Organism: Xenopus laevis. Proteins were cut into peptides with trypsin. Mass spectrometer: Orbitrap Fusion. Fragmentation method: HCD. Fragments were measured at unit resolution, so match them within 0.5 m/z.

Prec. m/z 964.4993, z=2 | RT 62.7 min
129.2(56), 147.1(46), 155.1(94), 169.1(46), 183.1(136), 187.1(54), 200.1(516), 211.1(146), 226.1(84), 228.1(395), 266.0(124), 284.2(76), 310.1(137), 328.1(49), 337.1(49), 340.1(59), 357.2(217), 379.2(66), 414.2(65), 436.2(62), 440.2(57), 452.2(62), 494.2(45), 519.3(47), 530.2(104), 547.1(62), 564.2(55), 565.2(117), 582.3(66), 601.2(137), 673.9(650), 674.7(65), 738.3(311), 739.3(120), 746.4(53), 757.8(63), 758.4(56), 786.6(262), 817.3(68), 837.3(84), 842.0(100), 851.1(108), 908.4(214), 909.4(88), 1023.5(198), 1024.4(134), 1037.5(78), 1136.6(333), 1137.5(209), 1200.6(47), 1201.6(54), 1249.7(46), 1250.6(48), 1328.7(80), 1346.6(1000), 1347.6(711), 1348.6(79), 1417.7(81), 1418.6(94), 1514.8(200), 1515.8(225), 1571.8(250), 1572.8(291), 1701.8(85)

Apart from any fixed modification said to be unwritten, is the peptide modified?
No, none to report.

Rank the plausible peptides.
NLEGPAPIIDAVHAGYYK (near certain)

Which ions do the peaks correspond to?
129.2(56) y1-H2O, 147.1(46) y1, 155.1(94) ?, 169.1(46) ?, 183.1(136) ?, 187.1(54) ?, 200.1(516) a2, 211.1(146) b2-NH3, 226.1(84) ?, 228.1(395) b2, 266.0(124) ?, 284.2(76) ?, 310.1(137) y2, 328.1(49) ?, 337.1(49) ?, 340.1(59) b3-NH3, 357.2(217) b3, 379.2(66) ?, 414.2(65) b4, 436.2(62) ?, 440.2(57) ?, 452.2(62) ?, 494.2(45) b5-NH3, 519.3(47) ?, 530.2(104) y4, 547.1(62) ?, 564.2(55) b6-H2O, 565.2(117) b6-NH3, 582.3(66) b6, 601.2(137) y5, 673.9(650) y12++, 674.7(65) ?, 738.3(311) y6, 739.3(120) y6 isotope, 746.4(53) ?, 757.8(63) y14++, 758.4(56) ?, 786.6(262) y15++, 817.3(68) ?, 837.3(84) y7, 842.0(100) y16-H2O++, 851.1(108) y16++, 908.4(214) y8, 909.4(88) y8 isotope, 1023.5(198) y9, 1024.4(134) y9 isotope, 1037.5(78) ?, 1136.6(333) y10, 1137.5(209) y10 isotope, 1200.6(47) ?, 1201.6(54) ?, 1249.7(46) y11, 1250.6(48) ?, 1328.7(80) y12-H2O, 1346.6(1000) y12, 1347.6(711) y12 isotope, 1348.6(79) ?, 1417.7(81) y13, 1418.6(94) ?, 1514.8(200) y14, 1515.8(225) y14 isotope, 1571.8(250) y15, 1572.8(291) y15 isotope, 1701.8(85) ?

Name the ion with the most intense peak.
m/z 1346.6 is due to y12, that is, the last 12 residues (PIIDAVHAGYYK), charge 1+.

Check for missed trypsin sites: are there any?
None present.